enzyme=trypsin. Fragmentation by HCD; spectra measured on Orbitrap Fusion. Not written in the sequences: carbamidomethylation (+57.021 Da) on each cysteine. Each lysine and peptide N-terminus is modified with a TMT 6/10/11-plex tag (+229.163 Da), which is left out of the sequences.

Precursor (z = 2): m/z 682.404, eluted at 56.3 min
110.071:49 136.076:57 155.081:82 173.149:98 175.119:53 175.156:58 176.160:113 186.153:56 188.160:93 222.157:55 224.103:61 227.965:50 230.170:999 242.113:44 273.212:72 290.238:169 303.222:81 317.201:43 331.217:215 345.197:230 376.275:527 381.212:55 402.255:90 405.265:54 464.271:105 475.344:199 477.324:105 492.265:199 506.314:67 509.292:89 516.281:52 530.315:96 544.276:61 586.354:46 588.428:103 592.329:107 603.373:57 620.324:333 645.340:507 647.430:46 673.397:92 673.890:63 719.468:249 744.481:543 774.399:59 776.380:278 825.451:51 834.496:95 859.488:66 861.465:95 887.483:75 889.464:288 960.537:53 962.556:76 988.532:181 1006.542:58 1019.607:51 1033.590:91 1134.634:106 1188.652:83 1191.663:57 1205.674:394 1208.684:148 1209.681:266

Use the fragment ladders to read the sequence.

The precursor's neutral mass is 1362.793 Da, given m/z 682.404 and charge 2+.

y ions, from the C-terminus, starting at water plus a proton (19.018):
y1 376.275: +357.257 = K(+229.16)
y2 475.344: +99.069 = V
y3 588.428: +113.084 = L/I
y4 719.468: +131.040 = M
y5 834.496: +115.028 = D
y6 962.556: +128.060 = Q
y7 1033.590: +71.034 = A
The gap from the last y ion to the whole peptide (MH+) is 330.21, which corresponds to T with the terminal +229.16

Here is the b series, read from the N-terminus and starting from a proton (1.007):
b1 331.217: +330.210 = T with the terminal +229.16
b2 402.255: +71.038 = A
b3 530.315: +128.060 = Q
b4 645.340: +115.025 = D
b5 776.380: +131.040 = M
b6 889.464: +113.084 = L/I
b7 988.532: +99.068 = V
Mass difference, last b ion to MH+ minus H2O: 357.26 = K(+229.16)

Match = TAQDMLVK, mass (calc.) = 1362.795 Da. The ladders do not distinguish L from I.

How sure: 99%
What each peak is: whole tag 230.17, a1 303.22, b1 331.22, y1 376.28, b2 402.26, y2 475.34, b3 530.32, y3 588.43, b4 645.34, precursor-H2O²⁺ 673.40, precursor-NH3²⁺ 673.89, y4 719.47, b5 776.38, y5 834.50, a6 861.47, b6 889.46, a7 960.54, y6 962.56, b7 988.53, y7 1033.59